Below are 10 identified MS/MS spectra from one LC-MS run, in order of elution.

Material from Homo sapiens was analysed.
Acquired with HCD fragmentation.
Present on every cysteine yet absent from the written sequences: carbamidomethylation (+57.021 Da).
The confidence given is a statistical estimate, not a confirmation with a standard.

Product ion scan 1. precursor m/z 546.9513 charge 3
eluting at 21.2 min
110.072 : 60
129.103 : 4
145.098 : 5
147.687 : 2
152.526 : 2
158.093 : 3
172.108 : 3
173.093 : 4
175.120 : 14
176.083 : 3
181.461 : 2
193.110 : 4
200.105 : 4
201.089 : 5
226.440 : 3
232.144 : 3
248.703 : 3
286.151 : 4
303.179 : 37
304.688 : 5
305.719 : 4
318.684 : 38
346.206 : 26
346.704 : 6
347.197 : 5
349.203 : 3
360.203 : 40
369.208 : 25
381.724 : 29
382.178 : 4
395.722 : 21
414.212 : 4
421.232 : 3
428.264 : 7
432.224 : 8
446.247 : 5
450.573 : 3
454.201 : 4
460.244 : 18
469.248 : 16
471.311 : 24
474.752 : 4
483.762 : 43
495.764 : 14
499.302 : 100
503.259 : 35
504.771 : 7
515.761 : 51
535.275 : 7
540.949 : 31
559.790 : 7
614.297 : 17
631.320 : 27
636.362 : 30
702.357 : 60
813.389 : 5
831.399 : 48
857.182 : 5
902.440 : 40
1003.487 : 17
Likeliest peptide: RVTAAHTAEAQAEAGR
Certainty: 99%
Other candidates: none in contention
Modifications: none; Protein's organism: Homo sapiens; Stretches of unproven order: R1-A4
Peaks accounted for: 110.072 = immonium H | 145.098 = int(TA-28) | 158.093 = y1-17 | 172.108 = int(AQ-28) | 173.093 = int(TA) | 175.120 = y1 | 200.105 = int(AQ) | 201.089 = int(AE) | 232.144 = y2 | 286.151 = y3-17 | 303.179 = y3 | 318.684 = b6^2 | 360.203 = b7-18^2 | 369.208 = b7^2 | 395.722 = b8-18^2 | 414.212 = y4-18 | 428.264 = b4 | 432.224 = y4 | 460.244 = b9-18^2 | 469.248 = b9^2 | 495.764 = b10-18^2 | 499.302 = b5 | 503.259 = y5 | 504.771 = b10^2 | 540.949 = precursor-18^3 | 559.790 = b11-18^2 | 614.297 = y6-17 | 631.320 = y6 | 636.362 = b6 | 702.357 = y7 | 813.389 = y8-18 | 831.399 = y8 | 902.440 = y9 | 1003.487 = y10

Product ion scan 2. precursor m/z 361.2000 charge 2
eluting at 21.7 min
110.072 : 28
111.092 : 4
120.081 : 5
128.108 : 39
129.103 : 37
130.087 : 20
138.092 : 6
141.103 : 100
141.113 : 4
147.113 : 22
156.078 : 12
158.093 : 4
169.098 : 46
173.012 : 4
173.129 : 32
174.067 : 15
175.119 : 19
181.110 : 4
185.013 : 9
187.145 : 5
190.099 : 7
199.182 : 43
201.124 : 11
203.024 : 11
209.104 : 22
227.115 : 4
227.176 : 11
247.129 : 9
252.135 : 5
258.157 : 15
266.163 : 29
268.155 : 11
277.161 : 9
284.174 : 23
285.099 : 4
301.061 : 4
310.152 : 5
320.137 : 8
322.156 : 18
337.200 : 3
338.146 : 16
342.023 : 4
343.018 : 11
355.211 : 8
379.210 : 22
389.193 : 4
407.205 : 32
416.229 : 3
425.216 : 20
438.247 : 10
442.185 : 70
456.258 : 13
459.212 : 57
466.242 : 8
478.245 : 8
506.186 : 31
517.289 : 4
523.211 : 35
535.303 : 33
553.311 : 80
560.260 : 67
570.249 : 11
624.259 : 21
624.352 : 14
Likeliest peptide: PAPTAHK
Certainty: 90%
Other candidates: none in contention
Modifications: none; Protein's organism: Homo sapiens; Stretches of unproven order: none
Peaks accounted for: 110.072 = immonium H | 129.103 = y1-18 | 130.087 = y1-17 | 141.103 = a2 | 147.113 = y1 | 169.098 = b2 | 266.163 = y2-18 | 268.155 = y5-18^2 | 277.161 = y5^2 | 284.174 = y2 | 310.152 = int(TAH) | 337.200 = y3-18 | 355.211 = y3 | 407.205 = int(PTAH) | 438.247 = y4-18 | 456.258 = y4 | 535.303 = y5-18 | 553.311 = y5 | 624.352 = y6

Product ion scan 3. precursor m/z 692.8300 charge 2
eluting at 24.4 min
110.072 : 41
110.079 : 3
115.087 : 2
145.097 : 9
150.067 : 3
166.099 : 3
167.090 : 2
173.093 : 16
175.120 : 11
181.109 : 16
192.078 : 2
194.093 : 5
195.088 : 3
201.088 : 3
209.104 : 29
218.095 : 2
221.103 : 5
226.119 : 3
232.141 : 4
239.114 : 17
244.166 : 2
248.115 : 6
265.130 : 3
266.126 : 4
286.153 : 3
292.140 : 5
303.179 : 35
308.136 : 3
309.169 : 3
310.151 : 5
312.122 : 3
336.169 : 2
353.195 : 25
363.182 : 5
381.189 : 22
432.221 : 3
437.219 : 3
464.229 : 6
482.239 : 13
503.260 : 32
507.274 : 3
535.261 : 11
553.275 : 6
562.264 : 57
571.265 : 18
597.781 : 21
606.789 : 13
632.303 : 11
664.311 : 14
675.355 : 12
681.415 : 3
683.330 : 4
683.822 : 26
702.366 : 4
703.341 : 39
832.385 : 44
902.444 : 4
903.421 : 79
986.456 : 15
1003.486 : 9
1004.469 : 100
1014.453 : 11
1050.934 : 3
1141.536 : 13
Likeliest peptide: TAAHTAEAQ(deam)AEAGR
Certainty: 99%
Other candidates: none in contention
Modifications: deamidation on Q9; Protein's organism: Homo sapiens; Stretches of unproven order: T1-A2
Peaks accounted for: 110.072 = immonium H | 145.097 = a2 | 173.093 = b2 | 175.120 = y1 | 181.109 = int(AH-28) | 201.088 = int(AE) | 209.104 = int(AH) | 221.103 = int(HT-18) | 226.119 = b3-18 | 232.141 = y2 | 239.114 = int(HT) | 286.153 = y3-17 | 292.140 = int(AHT-18) | 303.179 = y3 | 310.151 = int(AHT) | 353.195 = a4 | 363.182 = b4-18 | 381.189 = b4 | 432.221 = y4 | 464.229 = b5-18 | 482.239 = b5 | 503.260 = y5 | 535.261 = b6-18 | 553.275 = b6 | 562.264 = y11-18^2 | 571.265 = y11^2 | 597.781 = y12-18^2 | 606.789 = y12^2 | 632.303 = y6 | 664.311 = b7-18 | 683.822 = precursor-18^2 | 703.341 = y7 | 832.385 = y8 | 903.421 = y9 | 986.456 = y10-18 | 1004.469 = y10 | 1141.536 = y11

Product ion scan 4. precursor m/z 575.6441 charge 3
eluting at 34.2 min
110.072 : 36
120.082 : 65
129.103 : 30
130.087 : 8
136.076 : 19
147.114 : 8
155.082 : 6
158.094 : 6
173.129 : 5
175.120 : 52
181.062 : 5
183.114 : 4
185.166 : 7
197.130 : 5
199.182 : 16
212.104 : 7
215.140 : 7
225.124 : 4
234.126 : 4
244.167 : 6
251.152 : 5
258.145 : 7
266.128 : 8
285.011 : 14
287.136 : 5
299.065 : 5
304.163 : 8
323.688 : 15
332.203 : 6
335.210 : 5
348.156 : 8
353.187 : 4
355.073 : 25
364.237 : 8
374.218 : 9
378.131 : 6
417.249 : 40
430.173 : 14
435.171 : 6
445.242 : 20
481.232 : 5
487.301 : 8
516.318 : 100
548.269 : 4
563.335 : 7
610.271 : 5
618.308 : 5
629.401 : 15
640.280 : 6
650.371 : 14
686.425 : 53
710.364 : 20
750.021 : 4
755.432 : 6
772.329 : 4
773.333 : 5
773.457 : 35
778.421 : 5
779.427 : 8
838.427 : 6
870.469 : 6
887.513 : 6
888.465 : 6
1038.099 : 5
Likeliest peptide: LLHQAM(ox)QNSGIVLER
Certainty: 99%
Other candidates: none in contention
Modifications: oxidation on M6; Protein's organism: Homo sapiens; Stretches of unproven order: L1-H3, Q4-A5
Peaks accounted for: 110.072 = immonium H | 158.094 = y1-17 | 175.120 = y1 | 199.182 = a2 | 251.152 = int(LH) | 258.145 = int(SGI) | 266.128 = int(HQ) | 287.136 = y2-17 | 304.163 = y2 | 364.237 = b3 | 417.249 = y3 | 516.318 = y4 | 563.335 = b5 | 629.401 = y5 | 686.425 = y6 | 710.364 = b6 | 773.457 = y7 | 838.427 = b7 | 870.469 = y8-17

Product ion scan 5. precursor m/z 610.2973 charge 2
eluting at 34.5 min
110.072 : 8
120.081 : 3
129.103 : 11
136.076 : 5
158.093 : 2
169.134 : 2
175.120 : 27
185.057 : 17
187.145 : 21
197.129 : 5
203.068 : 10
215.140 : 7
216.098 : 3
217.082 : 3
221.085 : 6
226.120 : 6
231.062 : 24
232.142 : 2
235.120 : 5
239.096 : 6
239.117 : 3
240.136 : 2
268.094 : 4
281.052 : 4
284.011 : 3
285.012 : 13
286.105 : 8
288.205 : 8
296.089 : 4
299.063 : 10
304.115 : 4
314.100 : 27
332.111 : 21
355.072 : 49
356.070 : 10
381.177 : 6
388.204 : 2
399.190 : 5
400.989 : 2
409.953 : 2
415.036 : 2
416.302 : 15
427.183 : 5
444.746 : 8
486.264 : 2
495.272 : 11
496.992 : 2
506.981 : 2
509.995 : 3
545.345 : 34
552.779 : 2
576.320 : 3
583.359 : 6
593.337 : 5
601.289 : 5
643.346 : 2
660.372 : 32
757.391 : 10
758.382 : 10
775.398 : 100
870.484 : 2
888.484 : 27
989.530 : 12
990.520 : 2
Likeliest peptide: DDTIDDEKLR
Certainty: 99%
Other candidates: none in contention
Modifications: none; Stretches of unproven order: none
Peaks accounted for: 158.093 = y1-17 | 175.120 = y1 | 187.145 = int(TI-28) | 197.129 = int(TI-18) | 203.068 = a2 | 215.140 = int(TI) | 217.082 = int(DT) | 231.062 = b2 | 288.205 = y2 | 304.115 = a3 | 314.100 = b3-18 | 332.111 = b3 | 388.204 = y6^2 | 416.302 = y3 | 427.183 = b4-18 | 444.746 = y7^2 | 486.264 = y8-18^2 | 495.272 = y8^2 | 545.345 = y4 | 552.779 = y9^2 | 601.289 = precursor-18^2 | 643.346 = y5-17 | 660.372 = y5 | 757.391 = y6-18 | 775.398 = y6 | 888.484 = y7 | 989.530 = y8

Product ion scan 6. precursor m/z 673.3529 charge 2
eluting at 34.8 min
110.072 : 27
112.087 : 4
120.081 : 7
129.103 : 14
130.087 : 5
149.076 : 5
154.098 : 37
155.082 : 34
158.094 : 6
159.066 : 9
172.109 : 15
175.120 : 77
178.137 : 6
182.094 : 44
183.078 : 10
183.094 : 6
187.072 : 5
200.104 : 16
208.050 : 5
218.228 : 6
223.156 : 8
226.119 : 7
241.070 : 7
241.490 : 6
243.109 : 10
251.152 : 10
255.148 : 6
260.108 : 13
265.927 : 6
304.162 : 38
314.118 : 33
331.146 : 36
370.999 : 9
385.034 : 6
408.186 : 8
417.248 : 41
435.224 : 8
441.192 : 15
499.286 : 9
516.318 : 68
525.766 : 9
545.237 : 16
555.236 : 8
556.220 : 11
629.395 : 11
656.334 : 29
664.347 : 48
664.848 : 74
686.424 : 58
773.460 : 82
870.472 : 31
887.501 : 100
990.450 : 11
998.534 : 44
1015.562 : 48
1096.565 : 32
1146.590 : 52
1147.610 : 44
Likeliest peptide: QAMQNSGIVLER
Certainty: 99%
Other candidates: none in contention
Modifications: none; Protein's organism: Homo sapiens; Stretches of unproven order: Q1-A2
Peaks accounted for: 112.087 = immonium R-17 | 158.094 = y1-17 | 172.109 = a2 | 175.120 = y1 | 182.094 = b2-18 | 183.078 = b2-17 | 200.104 = b2 | 243.109 = int(QN) | 260.108 = int(MQ) | 304.162 = y2 | 314.118 = b3-17 | 331.146 = b3 | 417.248 = y3 | 441.192 = b4-18 | 499.286 = y4-17 | 516.318 = y4 | 555.236 = b5-18 | 556.220 = b5-17 | 629.395 = y5 | 664.347 = precursor-18^2 | 664.848 = precursor-18^2 13C | 686.424 = y6 | 773.460 = y7 | 870.472 = y8-17 | 887.501 = y8 | 998.534 = y9-17 | 1015.562 = y9 | 1146.590 = y10

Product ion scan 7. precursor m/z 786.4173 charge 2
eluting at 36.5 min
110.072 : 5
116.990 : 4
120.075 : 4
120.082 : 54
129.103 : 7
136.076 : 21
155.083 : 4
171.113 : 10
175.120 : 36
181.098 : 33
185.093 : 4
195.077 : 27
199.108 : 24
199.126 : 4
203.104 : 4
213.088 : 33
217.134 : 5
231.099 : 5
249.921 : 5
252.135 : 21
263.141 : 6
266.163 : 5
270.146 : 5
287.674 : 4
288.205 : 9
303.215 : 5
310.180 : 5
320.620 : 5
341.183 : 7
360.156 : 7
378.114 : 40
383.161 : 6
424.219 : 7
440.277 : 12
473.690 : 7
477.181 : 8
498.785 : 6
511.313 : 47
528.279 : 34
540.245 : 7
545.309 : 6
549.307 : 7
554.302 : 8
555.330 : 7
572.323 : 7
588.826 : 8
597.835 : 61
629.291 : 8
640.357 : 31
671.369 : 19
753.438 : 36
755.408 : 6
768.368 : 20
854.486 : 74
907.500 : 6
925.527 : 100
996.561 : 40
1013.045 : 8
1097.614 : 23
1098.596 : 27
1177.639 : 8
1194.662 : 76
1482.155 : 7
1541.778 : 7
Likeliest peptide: ETFPTAATLEAHKR
Certainty: 99%
Other candidates: none in contention
Modifications: none; Protein's organism: Homo sapiens; Stretches of unproven order: E1-T2
Peaks accounted for: 110.072 = immonium H | 120.082 = immonium F | 171.113 = int(PT-28) | 175.120 = y1 | 181.098 = int(PT-18) | 199.108 = int(PT) | 203.104 = a2 | 213.088 = b2-18 | 231.099 = b2 | 252.135 = int(PTA-18) | 266.163 = int(HK) | 270.146 = int(PTA) | 303.215 = y2 | 341.183 = int(PTAA) | 360.156 = b3-18 | 440.277 = y3 | 498.785 = y9^2 | 511.313 = y4 | 549.307 = y10^2 | 588.826 = y11-18^2 | 597.835 = y11^2 | 629.291 = b6-18 | 640.357 = y5 | 671.369 = y12^2 | 753.438 = y6 | 854.486 = y7 | 925.527 = y8 | 996.561 = y9 | 1097.614 = y10 | 1177.639 = y11-17 | 1194.662 = y11

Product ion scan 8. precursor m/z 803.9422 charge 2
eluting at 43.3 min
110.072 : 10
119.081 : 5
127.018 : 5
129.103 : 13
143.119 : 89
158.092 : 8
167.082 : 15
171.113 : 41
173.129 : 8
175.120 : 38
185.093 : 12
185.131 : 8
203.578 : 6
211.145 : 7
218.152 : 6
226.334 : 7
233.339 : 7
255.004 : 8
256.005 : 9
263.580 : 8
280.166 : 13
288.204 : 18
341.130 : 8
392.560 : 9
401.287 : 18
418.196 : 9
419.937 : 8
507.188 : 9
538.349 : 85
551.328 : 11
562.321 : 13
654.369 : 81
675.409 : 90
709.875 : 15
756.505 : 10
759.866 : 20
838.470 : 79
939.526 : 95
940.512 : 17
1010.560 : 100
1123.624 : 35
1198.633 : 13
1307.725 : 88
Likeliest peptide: GIEPSLATYHHIIR
Certainty: 99%
Other candidates: none in contention
Modifications: none; Protein's organism: Homo sapiens; Stretches of unproven order: G1-I2, P4-S5
Peaks accounted for: 110.072 = immonium H | 143.119 = a2 | 158.092 = y1-17 | 167.082 = int(PS-18) | 171.113 = b2 | 175.120 = y1 | 185.093 = int(PS) | 185.131 = int(LA) | 288.204 = y2 | 401.287 = y3 | 538.349 = y4 | 562.321 = y9^2 | 654.369 = y11^2 | 675.409 = y5 | 709.875 = y12-18^2 | 838.470 = y6 | 939.526 = y7 | 1010.560 = y8 | 1307.725 = y11

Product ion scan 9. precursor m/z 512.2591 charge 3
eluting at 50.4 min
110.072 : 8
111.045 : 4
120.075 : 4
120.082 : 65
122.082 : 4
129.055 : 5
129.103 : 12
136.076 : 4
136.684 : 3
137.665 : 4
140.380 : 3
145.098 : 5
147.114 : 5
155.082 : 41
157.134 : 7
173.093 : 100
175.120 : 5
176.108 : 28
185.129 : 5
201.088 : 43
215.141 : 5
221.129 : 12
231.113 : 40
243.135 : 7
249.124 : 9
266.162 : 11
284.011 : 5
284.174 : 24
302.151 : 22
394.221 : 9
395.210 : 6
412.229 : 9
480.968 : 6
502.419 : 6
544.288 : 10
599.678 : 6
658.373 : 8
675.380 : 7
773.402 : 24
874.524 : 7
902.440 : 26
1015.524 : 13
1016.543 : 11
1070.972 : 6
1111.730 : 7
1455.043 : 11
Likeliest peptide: AEFTALEDFVQHK
Certainty: 99%
Other candidates: none in contention
Modifications: none; Protein's organism: Homo sapiens; Stretches of unproven order: A1-E2, F3-A5, F9-V10
Peaks accounted for: 110.072 = immonium H | 120.082 = immonium F | 129.103 = y1-18 | 147.114 = y1 | 157.134 = int(AL-28) | 173.093 = a2 | 185.129 = int(AL) | 201.088 = b2 | 215.141 = int(LE-28) | 221.129 = int(FT-28) | 231.113 = int(FT-18) | 243.135 = int(LE) | 249.124 = int(FT) | 266.162 = y2-18 | 284.174 = y2 | 394.221 = y3-18 | 395.210 = y3-17 | 412.229 = y3 | 658.373 = y5 | 773.402 = y6 | 902.440 = y7 | 1015.524 = y8

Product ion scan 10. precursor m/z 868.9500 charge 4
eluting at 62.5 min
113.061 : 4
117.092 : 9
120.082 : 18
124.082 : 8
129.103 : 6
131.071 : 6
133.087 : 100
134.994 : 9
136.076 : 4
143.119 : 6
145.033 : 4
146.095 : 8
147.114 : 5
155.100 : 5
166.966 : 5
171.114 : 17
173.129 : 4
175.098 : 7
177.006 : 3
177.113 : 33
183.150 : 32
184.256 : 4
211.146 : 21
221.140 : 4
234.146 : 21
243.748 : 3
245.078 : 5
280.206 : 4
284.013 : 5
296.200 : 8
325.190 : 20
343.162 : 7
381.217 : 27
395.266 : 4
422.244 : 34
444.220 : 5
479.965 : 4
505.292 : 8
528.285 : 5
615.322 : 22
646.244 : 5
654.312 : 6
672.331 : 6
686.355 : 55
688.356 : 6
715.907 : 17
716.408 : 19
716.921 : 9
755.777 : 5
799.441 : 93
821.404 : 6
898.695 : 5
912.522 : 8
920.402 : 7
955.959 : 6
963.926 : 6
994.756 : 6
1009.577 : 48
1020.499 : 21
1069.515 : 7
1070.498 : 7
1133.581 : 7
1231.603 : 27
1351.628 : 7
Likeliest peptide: (carb)-ALGADESLLNRLYGFLQSTGSLNPLLASFFSK
Certainty: 90%
Other candidates: none in contention
Modifications: carbamylation on the N-terminus; Protein's organism: Homo sapiens; Stretches of unproven order: A1-N23
Peaks accounted for: 120.082 = immonium F | 129.103 = y1-18 | 136.076 = immonium Y | 147.114 = y1 | 234.146 = y2 | 325.190 = int(LNP) | 381.217 = y3 | 395.266 = int(PLLA) | 505.292 = y9^2 | 528.285 = y4 | 615.322 = y5 | 686.355 = y6 | 799.441 = y7 | 912.522 = y8 | 1009.577 = y9